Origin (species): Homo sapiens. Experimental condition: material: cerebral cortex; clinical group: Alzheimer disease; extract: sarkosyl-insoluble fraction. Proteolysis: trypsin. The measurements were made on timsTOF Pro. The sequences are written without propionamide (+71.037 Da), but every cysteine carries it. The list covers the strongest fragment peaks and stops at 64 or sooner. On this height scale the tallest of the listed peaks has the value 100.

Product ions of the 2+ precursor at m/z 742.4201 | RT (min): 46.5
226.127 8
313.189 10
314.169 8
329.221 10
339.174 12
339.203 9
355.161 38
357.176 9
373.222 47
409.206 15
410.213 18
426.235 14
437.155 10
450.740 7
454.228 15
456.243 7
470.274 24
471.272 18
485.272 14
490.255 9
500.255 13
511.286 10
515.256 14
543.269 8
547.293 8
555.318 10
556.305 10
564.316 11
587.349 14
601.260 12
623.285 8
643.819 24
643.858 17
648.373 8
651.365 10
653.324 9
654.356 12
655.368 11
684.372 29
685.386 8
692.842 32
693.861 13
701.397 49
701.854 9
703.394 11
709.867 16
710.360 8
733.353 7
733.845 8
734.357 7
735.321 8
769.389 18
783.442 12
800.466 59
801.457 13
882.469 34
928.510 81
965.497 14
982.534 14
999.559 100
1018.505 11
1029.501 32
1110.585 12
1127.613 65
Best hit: ATAIQAQVNTLTPR
Reliability: high
PTMs: none
Elemental formula: C63H110N20O21
Calculated mass: 1482.8154 Da
Mass error: +6.9 ppm
Share of listed intensity explained: 47%
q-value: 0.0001
From protein: Alpha-1-syntrophin (SNTA1, Q13424)
Location: 261-274
Protein's organism: Homo sapiens
Neutral mass: 1482.826 Da
Peptide ends: one end was not made by the enzyme
Stretches of unproven order: A1-I4, T10-L11, T12-R14
Peak labels:
313.189 → int(AIQ)
339.203 → b4-H2O+
373.222 → y3+
456.243 → y8-NH3++
485.272 → b5+
555.318 → y10-H2O++
556.305 → b6+
564.316 → y10++
587.349 → y5+
684.372 → b7+
701.397 → y6+
783.442 → b8+
800.466 → y7+
928.510 → y8+
982.534 → y9-NH3+
999.559 → y9+
1110.585 → y10-NH3+
1127.613 → y10+